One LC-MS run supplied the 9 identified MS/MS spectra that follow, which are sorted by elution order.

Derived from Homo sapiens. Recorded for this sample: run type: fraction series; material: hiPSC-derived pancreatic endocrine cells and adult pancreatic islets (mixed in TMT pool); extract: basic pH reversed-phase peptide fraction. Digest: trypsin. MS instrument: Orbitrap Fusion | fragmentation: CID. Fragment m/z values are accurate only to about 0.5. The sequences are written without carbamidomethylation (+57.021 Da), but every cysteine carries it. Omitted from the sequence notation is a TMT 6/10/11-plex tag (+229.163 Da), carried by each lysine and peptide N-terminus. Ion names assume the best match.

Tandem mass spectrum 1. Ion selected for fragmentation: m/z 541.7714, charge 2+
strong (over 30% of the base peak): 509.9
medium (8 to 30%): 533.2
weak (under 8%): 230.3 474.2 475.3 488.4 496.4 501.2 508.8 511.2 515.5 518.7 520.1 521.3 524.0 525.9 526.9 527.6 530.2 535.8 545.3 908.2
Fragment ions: y4-H2O 520.1, y4-NH3 521.3
Candidates:
#1 LSDM(ox)SER (probable)
Monoisotopic mass: 1081.5277 Da
Protein match: Collagen alpha-1(XXVI) chain (COL26A1, Q96A83)

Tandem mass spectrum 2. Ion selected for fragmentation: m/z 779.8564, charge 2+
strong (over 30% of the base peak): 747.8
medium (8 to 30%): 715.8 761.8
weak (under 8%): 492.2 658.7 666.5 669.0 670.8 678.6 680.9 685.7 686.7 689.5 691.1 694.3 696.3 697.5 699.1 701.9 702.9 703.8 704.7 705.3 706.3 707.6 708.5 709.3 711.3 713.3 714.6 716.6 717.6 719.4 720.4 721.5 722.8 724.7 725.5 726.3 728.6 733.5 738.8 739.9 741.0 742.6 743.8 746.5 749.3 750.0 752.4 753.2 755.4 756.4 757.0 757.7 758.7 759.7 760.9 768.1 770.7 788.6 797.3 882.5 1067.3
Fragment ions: -
Candidates:
#1 M(ox)DNVTGGM(ox)ETSR (probable)
Monoisotopic mass: 1557.6966 Da
Protein match: Collectin-12 (COLEC12, Q5KU26)

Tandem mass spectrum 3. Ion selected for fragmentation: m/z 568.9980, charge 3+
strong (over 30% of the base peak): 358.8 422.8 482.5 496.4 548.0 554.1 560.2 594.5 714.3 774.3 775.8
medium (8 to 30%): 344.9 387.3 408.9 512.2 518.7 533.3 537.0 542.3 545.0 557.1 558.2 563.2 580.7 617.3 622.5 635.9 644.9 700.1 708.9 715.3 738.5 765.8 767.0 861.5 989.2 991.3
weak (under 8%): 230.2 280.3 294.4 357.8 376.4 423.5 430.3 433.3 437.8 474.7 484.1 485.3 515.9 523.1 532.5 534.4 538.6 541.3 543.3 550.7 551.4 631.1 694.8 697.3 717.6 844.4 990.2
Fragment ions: y5 617.3, y6 +P 714.3, y6++ 357.8, y7 +F 861.5, y10++ +EGA 560.2, b1++ +K 294.4, b2++ +E 358.8, b3++ +G 387.3, b4++ +A 422.8, b5++ +F 496.4, b6++ +P 545.0, b7++ +V 594.5, b8++ +T 644.9, b9++ +Q 708.9, b10++ +N 765.8, b8-H2O++ 635.9, b9-H2O++ 700.1, parent-H2O+++ 563.2, y6 isotope 715.3
Candidates:
#1 KEGAFPVTQNR (secure)
Monoisotopic mass: 1703.9724 Da
Protein match: Conserved oligomeric Golgi complex subunit 1 (COG1, Q8WTW3)

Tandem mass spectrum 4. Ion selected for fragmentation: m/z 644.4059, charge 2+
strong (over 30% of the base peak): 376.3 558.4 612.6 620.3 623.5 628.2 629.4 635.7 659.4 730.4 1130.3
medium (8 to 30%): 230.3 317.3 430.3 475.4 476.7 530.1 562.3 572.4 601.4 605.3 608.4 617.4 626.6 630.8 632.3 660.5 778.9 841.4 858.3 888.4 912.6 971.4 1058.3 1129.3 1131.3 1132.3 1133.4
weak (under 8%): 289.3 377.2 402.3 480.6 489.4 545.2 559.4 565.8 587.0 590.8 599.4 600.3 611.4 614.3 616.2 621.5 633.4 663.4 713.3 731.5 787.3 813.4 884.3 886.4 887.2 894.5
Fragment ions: y1 +K 376.3, y2 +V 475.4, y3 +S 562.3, y4 +P 659.4, y5 +A 730.4, y6 +Q 858.3, y7 +L 971.4, b1 +S 317.3, b2 +L 430.3, b3 +Q 558.4, b4 +A 629.4, b6 +PS 813.4, b7 +V 912.6, y3-NH3 545.2, y5-NH3 713.3, b4-H2O 611.4, b7-H2O 894.5, a1 289.3, a2 402.3, a4 601.4, parent-H2O++ 635.7, y1 isotope 377.2, b3 isotope 559.4, y4 isotope 660.5, y5 isotope 731.5
Candidates:
#1 SLQAPSVK (secure)
Monoisotopic mass: 1286.7964 Da
Protein match: Kinetochore protein NDC80 homolog (NDC80, O14777)

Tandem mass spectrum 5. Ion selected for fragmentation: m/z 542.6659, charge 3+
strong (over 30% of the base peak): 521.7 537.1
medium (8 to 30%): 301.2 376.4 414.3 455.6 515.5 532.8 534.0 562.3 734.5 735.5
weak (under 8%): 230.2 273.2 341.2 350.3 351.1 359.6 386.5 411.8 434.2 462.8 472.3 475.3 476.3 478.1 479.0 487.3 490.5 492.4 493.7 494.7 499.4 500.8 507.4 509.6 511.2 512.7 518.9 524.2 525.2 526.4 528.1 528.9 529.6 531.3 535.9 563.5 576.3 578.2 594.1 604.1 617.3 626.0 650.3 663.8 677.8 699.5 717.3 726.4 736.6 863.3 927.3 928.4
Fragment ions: y1 +K 376.4, y2 +V 475.3, y3 +S 562.3, b3 +LM(ox)N 604.1, b4 +L 717.3, b7++ +PLH 532.8, y6++ or b6-H2O++ 455.6, parent-H2O+++ 537.1, y2 isotope 476.3, y3 isotope 563.5
Candidates:
#1 LM(ox)NLPLHSVK (secure)
Monoisotopic mass: 1624.9740 Da
Protein match: Protein Niban 1 (NIBAN1, Q9BZQ8)

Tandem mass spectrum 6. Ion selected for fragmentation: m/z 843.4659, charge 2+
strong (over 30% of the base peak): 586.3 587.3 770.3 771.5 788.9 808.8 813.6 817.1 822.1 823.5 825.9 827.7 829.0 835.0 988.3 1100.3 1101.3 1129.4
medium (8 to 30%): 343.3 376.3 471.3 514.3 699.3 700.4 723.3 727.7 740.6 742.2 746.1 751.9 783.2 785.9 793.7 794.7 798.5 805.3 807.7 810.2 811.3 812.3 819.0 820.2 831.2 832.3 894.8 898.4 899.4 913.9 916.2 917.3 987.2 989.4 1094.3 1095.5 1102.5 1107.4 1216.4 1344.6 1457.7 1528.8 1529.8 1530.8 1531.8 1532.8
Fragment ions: y9 916.2, y10 +A 987.2, y11 +L 1100.3, b1 +L 343.3, b2 +Q 471.3, b3 +D 586.3, b4 +L 699.3, b5 +A 770.3, b7 +AG 898.4, y9-NH3 899.4, b6-H2O 823.5
Candidates:
#1 LQDLAAGPVGSLCR (secure)
Monoisotopic mass: 1684.9133 Da
Protein match: Protein NCBP2AS2 (NCBP2AS2, Q69YL0)

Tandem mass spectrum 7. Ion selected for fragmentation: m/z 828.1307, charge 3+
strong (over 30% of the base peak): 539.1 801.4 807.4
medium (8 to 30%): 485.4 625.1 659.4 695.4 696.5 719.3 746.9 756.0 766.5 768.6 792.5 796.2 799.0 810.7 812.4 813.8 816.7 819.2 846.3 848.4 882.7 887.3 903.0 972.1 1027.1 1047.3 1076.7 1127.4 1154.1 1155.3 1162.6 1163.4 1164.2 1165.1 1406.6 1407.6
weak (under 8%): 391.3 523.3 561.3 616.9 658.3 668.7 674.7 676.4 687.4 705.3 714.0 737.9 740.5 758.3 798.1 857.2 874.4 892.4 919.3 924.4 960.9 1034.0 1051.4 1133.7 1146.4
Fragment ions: y4 523.3, y6 +PV 719.3, y7++ +K 539.1, y9++ +GD 625.1, y10++ +V 674.7, y17++ 1027.1, b5 659.4, b6 +V 758.3, b7 +E 887.3, b12 1406.6, b13++ +K 882.7, b6-H2O 740.5, y18++ or y7 1076.7, b12 isotope 1407.6
Candidates:
#1 TVGATVEFTVGDKPVSNFR (secure)
Monoisotopic mass: 2481.3633 Da
Protein match: Protein unc-119 homolog B (UNC119B, A6NIH7)

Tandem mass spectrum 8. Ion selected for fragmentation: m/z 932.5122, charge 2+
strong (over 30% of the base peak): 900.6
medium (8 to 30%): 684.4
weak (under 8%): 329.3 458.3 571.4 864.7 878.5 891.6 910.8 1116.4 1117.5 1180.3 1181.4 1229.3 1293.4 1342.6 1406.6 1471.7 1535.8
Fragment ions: y10 1180.3, b2 +VE 458.3, b3 +I 571.4, b4 +L 684.4, a6 900.6, y10 isotope 1181.4
Candidates:
#1 VEILPM(ox)PYVTEATR (probable)
Monoisotopic mass: 1863.0015 Da
Protein match: Chondroitin sulfate glucuronyltransferase (CHPF2, Q9P2E5)

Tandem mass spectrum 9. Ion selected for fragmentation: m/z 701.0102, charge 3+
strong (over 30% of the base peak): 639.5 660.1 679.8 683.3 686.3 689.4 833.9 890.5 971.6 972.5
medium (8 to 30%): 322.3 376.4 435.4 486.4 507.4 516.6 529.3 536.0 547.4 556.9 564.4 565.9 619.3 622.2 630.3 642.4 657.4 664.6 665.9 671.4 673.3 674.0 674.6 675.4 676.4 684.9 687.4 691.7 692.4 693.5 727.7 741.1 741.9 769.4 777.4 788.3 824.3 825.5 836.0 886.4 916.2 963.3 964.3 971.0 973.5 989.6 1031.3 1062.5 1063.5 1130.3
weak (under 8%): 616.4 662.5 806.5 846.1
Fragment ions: y2 +FR 322.3, y3 +I 435.4, y4 +E 564.4, y5 +E 693.5, y6 +M 824.3, y7 +M(ox) 971.6, y7++ 486.4, y8++ +V 536.0, y10++ +QD 657.4, b3 +GEI 529.3, b4 +S 616.4, b6 +AT 788.3, b8++ +QD 516.6, b9++ +V 565.9, b10++ +M(ox) 639.5, b12++ +ME 769.4, b13++ +E 833.9, b14++ +I 890.5, b15++ +F 964.3, y5-H2O 675.4, y6-H2O 806.5
Candidates:
#1 GEISATQDVM(ox)MEEIFR (secure)
Monoisotopic mass: 2100.0070 Da
Protein match: Bleomycin hydrolase (BLMH, Q13867)